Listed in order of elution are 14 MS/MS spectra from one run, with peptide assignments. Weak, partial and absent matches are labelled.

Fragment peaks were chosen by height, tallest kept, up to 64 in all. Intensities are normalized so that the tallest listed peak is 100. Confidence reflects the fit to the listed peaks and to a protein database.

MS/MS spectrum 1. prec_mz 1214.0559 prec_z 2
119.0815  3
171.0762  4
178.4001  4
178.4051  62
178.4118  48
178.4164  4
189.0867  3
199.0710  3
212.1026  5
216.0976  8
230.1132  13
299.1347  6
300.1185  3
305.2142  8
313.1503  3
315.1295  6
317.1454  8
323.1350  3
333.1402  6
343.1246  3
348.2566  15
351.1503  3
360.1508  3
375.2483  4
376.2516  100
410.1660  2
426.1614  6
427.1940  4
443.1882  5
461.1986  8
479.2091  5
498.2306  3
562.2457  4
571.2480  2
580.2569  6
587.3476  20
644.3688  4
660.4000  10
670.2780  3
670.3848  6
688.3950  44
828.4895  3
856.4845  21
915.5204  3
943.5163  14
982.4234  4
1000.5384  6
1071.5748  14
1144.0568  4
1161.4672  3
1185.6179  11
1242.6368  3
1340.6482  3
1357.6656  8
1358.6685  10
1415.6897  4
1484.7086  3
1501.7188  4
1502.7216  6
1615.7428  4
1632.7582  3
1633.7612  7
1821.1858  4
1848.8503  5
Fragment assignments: 189.09 (y2-H2O); 212.10 (int PN); 216.10 (int NT); 230.11 (int QT); 299.13 (int SQT-H2O); 305.21 (tag ion); 313.15 (int PNT); 317.15 (int SQT); 333.14 (y4-H2O); 348.26 (a1); 351.15 (y4); 360.15 (int QSGS); 376.25 (b1); 461.20 (y5-H2O); 479.21 (y5); 498.23 (int PASGAN); 562.25 (y6-H2O); 580.26 (y6); 587.35 (b3); 660.40 (a4); 670.38 (b4-H2O); 688.40 (b4); 828.49 (a6); 856.48 (b6); 915.52 (a7); 943.52 (b7); 1000.54 (b8); 1071.57 (b9); 1185.62 (b10); 1242.64 (b11); 1340.65 (b12-NH3); 1357.67 (b12); 1358.67 (b12 iso1); 1501.72 (b14); 1502.72 (b14 iso1); 1615.74 (b15-NH3); 1632.76 (b15)
Proposed sequence: [TMTpro]-APNTPASGANGDGSMSQTQSGST (prob. 99%)
Mods: a TMTpro tag on the N-terminus | Intensity explained: 66% | Termini: one end was not made by the enzyme

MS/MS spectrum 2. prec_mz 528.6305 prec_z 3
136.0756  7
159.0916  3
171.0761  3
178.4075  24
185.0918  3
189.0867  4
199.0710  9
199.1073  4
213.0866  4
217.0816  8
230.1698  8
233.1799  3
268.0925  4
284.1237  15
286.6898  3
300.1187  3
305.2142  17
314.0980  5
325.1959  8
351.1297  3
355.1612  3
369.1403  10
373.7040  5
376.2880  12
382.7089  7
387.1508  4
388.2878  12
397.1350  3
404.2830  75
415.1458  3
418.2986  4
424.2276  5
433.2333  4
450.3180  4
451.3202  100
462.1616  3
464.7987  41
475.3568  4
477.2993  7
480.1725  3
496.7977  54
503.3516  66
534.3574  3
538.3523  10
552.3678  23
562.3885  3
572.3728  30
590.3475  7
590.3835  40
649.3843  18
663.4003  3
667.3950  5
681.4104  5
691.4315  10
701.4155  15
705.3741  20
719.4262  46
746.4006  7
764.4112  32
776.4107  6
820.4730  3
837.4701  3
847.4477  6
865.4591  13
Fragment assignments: 171.08 (int TN[Ammonia-loss]-CO); 189.09 (int SE-CO); 199.07 (int TN[Ammonia-loss]); 217.08 (int SE); 305.21 (tag ion); 314.10 (int TN[Ammonia-loss]D); 325.20 (y3-H2O++); 373.70 (y4-H2O++); 376.29 (a1); 382.71 (y4++); 404.28 (b1); 415.15 (int SETN[Ammonia-loss]); 424.23 (y5-H2O++); 433.23 (y5++); 451.32 (y1); 475.36 (a2); 503.35 (b2); 534.36 (y2-H2O); 552.37 (y2); 562.39 (a3); 572.37 (b3-H2O); 590.38 (b3); 649.38 (y3-H2O); 667.40 (y3); 691.43 (a4); 701.42 (b4-H2O); 719.43 (b4); 746.40 (y4-H2O); 764.41 (y4); 820.47 (b5); 847.45 (y5-H2O); 865.46 (y5)
Proposed sequence: [TMTpro]-VVSETN[Ammonia-loss]DTK[TMTpro] (prob. 90%)
Mods: a TMTpro tag on the N-terminus, ammonia loss on N6 and a TMTpro tag on K9 | Intensity explained: 67%

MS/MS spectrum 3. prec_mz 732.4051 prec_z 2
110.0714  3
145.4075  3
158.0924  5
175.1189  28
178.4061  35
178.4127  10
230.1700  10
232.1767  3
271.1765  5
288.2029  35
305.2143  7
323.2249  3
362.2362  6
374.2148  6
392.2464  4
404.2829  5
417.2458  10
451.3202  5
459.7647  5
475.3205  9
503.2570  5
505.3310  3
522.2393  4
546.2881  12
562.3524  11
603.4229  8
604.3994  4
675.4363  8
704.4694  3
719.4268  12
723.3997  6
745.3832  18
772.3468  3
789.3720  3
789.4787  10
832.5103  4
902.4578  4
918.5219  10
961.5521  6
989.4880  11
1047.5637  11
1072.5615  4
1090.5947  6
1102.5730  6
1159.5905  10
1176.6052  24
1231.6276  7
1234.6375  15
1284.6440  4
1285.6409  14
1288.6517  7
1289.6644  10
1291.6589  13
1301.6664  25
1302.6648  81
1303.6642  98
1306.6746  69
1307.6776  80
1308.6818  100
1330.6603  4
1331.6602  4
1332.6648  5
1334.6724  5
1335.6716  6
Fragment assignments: 158.09 (y1-NH3); 175.12 (y1); 271.18 (y2-NH3); 288.20 (y2); 305.21 (tag ion); 362.24 (b1); 417.25 (y3); 475.32 (b2); 546.29 (y4); 562.35 (b3); 675.44 (b4); 723.40 (prec-H2O++); 772.35 (y6-NH3); 789.37 (y6); 789.48 (b5); 902.46 (y7); 918.52 (b6); 989.49 (y8); 1047.56 (b7); 1102.57 (y9); 1159.59 (b8-NH3); 1176.61 (b8)
Proposed sequence: [TMTpro]-GLSLNEEEIR (prob. 99%)
Mods: a TMTpro tag on the N-terminus | Intensity explained: 25% | Termini: one end was not made by the enzyme

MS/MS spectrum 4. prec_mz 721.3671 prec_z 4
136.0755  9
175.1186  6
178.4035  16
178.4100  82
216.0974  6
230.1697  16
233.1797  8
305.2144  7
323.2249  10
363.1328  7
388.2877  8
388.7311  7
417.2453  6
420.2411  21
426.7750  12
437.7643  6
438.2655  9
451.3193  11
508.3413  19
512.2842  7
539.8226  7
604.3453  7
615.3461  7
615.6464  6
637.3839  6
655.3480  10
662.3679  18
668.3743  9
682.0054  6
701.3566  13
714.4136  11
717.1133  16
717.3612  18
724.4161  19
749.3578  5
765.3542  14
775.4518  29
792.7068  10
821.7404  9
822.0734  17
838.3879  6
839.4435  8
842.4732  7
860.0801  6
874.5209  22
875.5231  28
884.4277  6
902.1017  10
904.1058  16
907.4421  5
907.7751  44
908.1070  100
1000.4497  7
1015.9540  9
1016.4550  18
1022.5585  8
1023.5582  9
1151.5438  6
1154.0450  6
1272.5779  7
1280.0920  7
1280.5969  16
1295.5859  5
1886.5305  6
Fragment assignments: none
Proposed sequence: not identified

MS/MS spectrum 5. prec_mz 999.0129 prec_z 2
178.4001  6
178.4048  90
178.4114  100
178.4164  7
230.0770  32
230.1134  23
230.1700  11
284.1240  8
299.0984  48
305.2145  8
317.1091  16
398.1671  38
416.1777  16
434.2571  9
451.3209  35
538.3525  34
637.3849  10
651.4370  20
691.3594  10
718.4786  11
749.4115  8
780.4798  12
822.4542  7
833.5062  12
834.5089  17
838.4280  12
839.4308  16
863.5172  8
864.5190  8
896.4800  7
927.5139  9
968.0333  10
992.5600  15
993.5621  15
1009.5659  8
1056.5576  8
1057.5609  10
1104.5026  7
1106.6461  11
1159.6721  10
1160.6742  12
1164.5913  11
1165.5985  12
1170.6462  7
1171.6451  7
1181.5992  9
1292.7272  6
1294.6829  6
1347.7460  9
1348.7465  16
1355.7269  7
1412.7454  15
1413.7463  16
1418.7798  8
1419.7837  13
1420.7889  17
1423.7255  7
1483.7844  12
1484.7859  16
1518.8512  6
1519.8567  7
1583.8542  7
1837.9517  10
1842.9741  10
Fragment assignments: 230.08 (b2); 299.10 (b3-H2O); 305.21 (tag ion); 317.11 (b3); 398.17 (b4-H2O); 416.18 (b4); 451.32 (y1); 538.35 (y2); 651.44 (y3); 780.48 (y4); 863.52 (y5-CH4SO); 864.52 (y5-CH4SO iso1); 927.51 (y5); 992.56 (y6-CH4SO); 993.56 (y6-CH4SO iso1); 1056.56 (y6); 1057.56 (y6 iso1); 1347.75 (y11-CH4SO); 1418.78 (y12-CH4SO); 1419.78 (y12-CH4SO iso1); 1420.79 (y12-CH4SO iso2)
Proposed sequence: NDSVVAGGGAIEM[Oxidation]ELSK[TMTpro] (prob. 99%)
Mods: oxidation on M13 and a TMTpro tag on K17 | Intensity explained: 38%

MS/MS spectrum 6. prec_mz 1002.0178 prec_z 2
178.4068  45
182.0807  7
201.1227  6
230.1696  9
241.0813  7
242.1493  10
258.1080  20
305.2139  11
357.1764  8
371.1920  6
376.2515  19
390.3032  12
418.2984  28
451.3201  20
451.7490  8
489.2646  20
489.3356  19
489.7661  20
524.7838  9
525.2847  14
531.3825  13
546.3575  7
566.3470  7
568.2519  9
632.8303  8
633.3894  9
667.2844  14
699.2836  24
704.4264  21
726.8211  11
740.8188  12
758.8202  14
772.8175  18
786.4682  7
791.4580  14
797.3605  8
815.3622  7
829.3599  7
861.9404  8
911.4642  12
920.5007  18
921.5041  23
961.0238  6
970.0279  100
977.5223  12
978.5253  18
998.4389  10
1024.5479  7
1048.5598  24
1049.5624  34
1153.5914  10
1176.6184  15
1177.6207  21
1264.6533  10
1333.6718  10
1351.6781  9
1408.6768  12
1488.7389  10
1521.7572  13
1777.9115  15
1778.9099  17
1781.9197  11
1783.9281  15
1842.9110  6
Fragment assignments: 305.21 (tag ion); 390.30 (a1); 418.30 (b1); 451.32 (y1); 531.38 (b2); 566.35 (y2); 786.47 (b5-CH4SO); 911.46 (y5); 970.03 (prec-CH4SO++); 1024.55 (y6); 1153.59 (y7); 1408.68 (y10-CH4SO); 1488.74 (b11-CH4SO); 1521.76 (y11-CH4SO)
Proposed sequence: [TMTpro]-ILGM[Oxidation]DELSEEDK[TMTpro] (prob. 80%)

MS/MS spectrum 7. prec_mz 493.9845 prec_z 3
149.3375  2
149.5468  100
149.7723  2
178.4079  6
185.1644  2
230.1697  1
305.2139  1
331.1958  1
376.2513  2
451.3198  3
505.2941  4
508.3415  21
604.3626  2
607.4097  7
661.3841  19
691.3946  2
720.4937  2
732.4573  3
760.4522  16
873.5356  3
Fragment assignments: 305.21 (tag ion); 376.25 (b1); 451.32 (y1); 505.29 (b2); 508.34 (y2); 604.36 (b3); 607.41 (y3); 661.38 (b4); 720.49 (y4); 732.46 (a5); 760.45 (b5); 873.54 (b6)
Proposed sequence: [TMTpro]-AEVGVLVGK[TMTpro] (prob. 99%)
Mods: a TMTpro tag on the N-terminus and a TMTpro tag on K9 | Intensity explained: 42% | Termini: one end was not made by the enzyme

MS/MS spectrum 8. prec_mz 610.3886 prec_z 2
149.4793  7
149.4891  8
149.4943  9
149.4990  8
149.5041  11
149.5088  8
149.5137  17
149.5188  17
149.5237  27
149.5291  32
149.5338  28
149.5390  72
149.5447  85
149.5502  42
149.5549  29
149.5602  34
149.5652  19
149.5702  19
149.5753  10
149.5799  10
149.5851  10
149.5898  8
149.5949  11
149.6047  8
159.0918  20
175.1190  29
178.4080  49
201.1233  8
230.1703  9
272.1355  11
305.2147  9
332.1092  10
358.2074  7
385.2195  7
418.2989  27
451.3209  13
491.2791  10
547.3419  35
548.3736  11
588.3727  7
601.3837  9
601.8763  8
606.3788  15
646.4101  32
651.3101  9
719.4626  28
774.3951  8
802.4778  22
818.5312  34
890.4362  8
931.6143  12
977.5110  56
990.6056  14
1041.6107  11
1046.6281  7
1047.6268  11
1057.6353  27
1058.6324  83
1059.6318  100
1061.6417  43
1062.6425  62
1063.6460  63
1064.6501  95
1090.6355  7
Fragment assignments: 175.12 (y1); 272.14 (y2-NH3); 305.21 (tag ion); 385.22 (y3-NH3); 418.30 (b1); 588.37 (b3-H2O); 601.38 (prec-H2O++); 601.88 (prec-NH3++); 606.38 (b3); 719.46 (b4); 802.48 (y7); 818.53 (b5); 931.61 (b6)
Proposed sequence: [TMTpro]-LSTLVLNR (prob. 80%)

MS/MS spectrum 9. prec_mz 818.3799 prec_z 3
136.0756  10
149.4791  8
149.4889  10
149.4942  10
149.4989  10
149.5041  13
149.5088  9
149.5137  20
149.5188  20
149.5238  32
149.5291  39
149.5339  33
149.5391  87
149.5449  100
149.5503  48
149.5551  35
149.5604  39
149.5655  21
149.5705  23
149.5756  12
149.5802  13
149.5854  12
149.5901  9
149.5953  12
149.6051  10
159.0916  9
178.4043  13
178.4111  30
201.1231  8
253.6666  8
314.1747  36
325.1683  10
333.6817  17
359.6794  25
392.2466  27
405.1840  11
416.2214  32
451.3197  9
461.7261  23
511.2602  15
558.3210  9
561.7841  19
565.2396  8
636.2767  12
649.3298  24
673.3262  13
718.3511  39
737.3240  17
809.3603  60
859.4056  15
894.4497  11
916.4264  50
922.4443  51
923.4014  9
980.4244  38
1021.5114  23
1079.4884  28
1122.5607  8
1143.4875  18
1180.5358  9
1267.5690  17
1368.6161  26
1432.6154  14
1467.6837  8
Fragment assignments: 136.08 (imm Y); 159.09 (imm W); 392.25 (b1); 565.24 (y4); 636.28 (y5); 649.33 (b3); 673.33 (y6-CH4SO); 737.32 (y6); 809.36 (b4); 859.41 (y7-CH4SO); 894.45 (a5); 916.43 (y8-CH4SO); 922.44 (b5); 923.40 (y7); 980.42 (y8); 1021.51 (b6); 1079.49 (y9-CH4SO); 1122.56 (b7); 1143.49 (y9); 1180.54 (y10-CH4SO); 1267.57 (y11-CH4SO); 1368.62 (y12-CH4SO); 1432.62 (y12); 1467.68 (y13-CH4SO)
Proposed sequence: [TMTpro]-SPC[Carbamidomethyl]C[Carbamidomethyl]IVTSTYGWTANM[Oxidation]ER (prob. 99%)
Mods: a TMTpro tag on the N-terminus, carbamidomethylation on C3, carbamidomethylation on C4 and oxidation on M16 | Intensity explained: 35% | Termini: one end was not made by the enzyme

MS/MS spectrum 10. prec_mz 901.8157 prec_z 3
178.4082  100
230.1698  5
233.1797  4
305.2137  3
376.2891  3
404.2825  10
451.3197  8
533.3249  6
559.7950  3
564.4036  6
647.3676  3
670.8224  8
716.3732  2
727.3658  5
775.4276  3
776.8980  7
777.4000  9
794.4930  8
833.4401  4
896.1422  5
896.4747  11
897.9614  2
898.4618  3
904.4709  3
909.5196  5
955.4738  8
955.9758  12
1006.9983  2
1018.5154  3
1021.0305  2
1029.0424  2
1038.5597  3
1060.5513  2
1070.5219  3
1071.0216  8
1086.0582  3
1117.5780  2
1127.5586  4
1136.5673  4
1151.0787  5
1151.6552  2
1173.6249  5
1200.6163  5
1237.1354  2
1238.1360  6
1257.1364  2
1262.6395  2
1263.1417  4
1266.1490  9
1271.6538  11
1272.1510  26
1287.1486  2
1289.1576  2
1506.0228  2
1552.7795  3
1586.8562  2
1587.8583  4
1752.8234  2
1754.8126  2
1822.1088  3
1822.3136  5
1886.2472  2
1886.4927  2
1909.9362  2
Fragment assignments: 305.21 (tag ion); 376.29 (a1); 404.28 (b1); 451.32 (y1); 533.32 (b2); 564.40 (y2); 647.37 (b3); 775.43 (b4); 794.49 (y4); 896.14 (prec-NH3+++); 896.47 (prec-NH3+++ iso1); 904.47 (b5); 909.52 (y5); 1018.52 (b6); 1029.04 (y15++); 1060.55 (y6); 1086.06 (y16++); 1117.58 (b7); 1173.62 (y7); 1586.86 (y11); 1587.86 (y11 iso1); 1909.94 (b14)
Proposed sequence: [TMTpro]-VENQENVSNLVIEDTELK[TMTpro], carrying a sodium ion in place of a proton (+21.982 Da) at an undetermined site (prob. 90%)

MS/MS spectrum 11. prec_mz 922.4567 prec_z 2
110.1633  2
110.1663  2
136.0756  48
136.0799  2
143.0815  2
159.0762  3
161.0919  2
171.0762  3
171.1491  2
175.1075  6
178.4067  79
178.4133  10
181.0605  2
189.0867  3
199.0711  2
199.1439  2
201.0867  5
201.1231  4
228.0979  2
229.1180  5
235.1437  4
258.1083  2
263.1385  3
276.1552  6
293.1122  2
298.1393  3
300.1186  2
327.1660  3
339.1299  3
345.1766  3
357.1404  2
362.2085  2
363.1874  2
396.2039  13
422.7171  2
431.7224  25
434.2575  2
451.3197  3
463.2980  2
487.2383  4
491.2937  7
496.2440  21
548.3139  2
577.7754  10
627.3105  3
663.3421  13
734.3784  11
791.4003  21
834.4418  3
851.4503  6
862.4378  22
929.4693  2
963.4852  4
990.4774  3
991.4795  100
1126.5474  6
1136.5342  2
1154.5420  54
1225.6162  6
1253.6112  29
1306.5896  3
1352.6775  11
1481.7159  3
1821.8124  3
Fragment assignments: 136.08 (imm Y); 159.08 (int TG); 161.09 (int ST-CO); 171.08 (int ST-H2O); 171.15 (int VV-CO); 175.11 (y2); 189.09 (int ST); 199.14 (int VV); 201.09 (int AE); 201.12 (int VE-CO); 229.12 (int VE); 235.14 (int YV-CO); 258.11 (int GAE); 263.14 (int YV); 276.16 (y3); 293.11 (int EY); 345.18 (y4-H2O); 362.21 (int YVV); 363.19 (y4); 463.30 (a1); 491.29 (b1); 548.31 (b2); 663.34 (b3); 734.38 (b4); 791.40 (b5); 834.44 (a6); 862.44 (b6); 963.49 (a7); 991.48 (b7); 1126.55 (a8); 1136.53 (b8-H2O); 1154.54 (b8); 1225.62 (a9); 1253.61 (b9); 1352.68 (b10); 1481.72 (b11)
Proposed sequence: [TMTpro]-WGDAGAEYVVESTGV (prob. 99%)
Mods: a TMTpro tag on the N-terminus | Intensity explained: 65% | Termini: one end was not made by the enzyme

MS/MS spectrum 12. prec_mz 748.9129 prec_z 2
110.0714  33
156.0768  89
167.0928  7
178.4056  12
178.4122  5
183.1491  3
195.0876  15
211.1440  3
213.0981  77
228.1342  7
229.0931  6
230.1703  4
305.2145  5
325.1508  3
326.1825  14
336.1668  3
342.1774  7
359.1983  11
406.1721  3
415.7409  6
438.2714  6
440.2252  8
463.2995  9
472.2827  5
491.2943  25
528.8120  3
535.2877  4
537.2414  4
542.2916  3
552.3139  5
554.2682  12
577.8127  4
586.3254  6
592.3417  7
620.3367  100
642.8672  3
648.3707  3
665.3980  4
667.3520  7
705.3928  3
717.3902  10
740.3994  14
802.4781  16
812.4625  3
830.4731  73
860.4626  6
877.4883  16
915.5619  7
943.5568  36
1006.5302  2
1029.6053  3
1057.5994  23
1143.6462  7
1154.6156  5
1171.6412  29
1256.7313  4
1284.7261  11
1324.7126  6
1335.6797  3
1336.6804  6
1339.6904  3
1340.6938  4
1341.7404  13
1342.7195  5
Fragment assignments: 110.07 (imm H); 156.08 (y1); 183.15 (int PL-CO); 195.09 (y2-H2O); 211.14 (int PL); 213.10 (y2); 228.13 (int LN); 229.09 (int NN); 305.21 (tag ion); 326.18 (y3); 342.18 (int LNN); 438.27 (int PLLN); 440.23 (y4); 463.30 (a1); 491.29 (b1); 537.24 (y5-NH3); 552.31 (int PLLNN); 554.27 (y5); 592.34 (a2); 620.34 (b2); 665.40 (int PLLNNL); 667.35 (y6); 717.39 (b3); 740.40 (prec-NH3++); 802.48 (a4); 812.46 (b4-H2O); 830.47 (b4); 860.46 (y8-NH3); 877.49 (y8); 915.56 (a5); 943.56 (b5); 1006.53 (y9); 1029.61 (a6); 1057.60 (b6); 1143.65 (a7); 1154.62 (b7-NH3); 1171.64 (b7); 1256.73 (a8); 1284.73 (b8); 1324.71 (b9-NH3); 1341.74 (b9)
Proposed sequence: [TMTpro]-WEPLLNNLGH (prob. 99%)
Mods: a TMTpro tag on the N-terminus | Intensity explained: 87% | Termini: one end was not made by the enzyme

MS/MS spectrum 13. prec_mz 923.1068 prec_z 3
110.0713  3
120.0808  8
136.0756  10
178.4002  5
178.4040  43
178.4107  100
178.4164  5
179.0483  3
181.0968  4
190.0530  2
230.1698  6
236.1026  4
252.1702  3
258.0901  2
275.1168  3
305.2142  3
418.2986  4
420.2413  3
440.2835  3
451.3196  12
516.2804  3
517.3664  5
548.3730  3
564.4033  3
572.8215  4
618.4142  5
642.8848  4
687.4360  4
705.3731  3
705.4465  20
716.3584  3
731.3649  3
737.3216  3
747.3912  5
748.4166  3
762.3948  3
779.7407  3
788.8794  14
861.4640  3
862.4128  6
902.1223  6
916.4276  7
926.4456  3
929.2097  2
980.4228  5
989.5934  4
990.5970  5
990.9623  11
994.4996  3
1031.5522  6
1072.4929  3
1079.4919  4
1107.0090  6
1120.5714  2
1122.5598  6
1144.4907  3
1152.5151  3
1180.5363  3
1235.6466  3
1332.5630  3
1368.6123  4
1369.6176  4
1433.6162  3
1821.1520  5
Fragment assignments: none
Proposed sequence: unknown

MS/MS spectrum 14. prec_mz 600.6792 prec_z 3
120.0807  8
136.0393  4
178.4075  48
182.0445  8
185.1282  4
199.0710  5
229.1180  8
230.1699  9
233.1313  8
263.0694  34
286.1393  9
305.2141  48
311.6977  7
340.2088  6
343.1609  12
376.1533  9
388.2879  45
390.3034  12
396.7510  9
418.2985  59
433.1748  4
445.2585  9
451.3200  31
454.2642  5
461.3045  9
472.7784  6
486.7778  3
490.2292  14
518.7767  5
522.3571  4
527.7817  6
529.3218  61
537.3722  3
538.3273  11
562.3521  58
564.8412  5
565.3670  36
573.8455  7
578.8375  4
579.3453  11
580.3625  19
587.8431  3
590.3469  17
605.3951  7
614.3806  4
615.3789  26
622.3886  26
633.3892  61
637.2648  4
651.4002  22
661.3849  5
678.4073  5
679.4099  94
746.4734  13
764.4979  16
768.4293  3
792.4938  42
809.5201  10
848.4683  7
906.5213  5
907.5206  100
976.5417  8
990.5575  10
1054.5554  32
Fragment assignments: none
Proposed sequence: no confident match

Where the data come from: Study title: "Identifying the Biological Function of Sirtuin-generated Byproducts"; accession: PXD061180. The sample material stems from Homo sapiens. The sample: strain: HCT116; material: cell lysate; extract: soluble fraction after 48-58 °C heat gradient; multiplexed treatments: water control, O-acetyl-ADP-ribose, ADP-ribose, nicotinamide, NAD, AMP (1 mM each). Proteins were cut into peptides with trypsin. Precursors were fragmented using HCD; instrument: Orbitrap Fusion Lumos.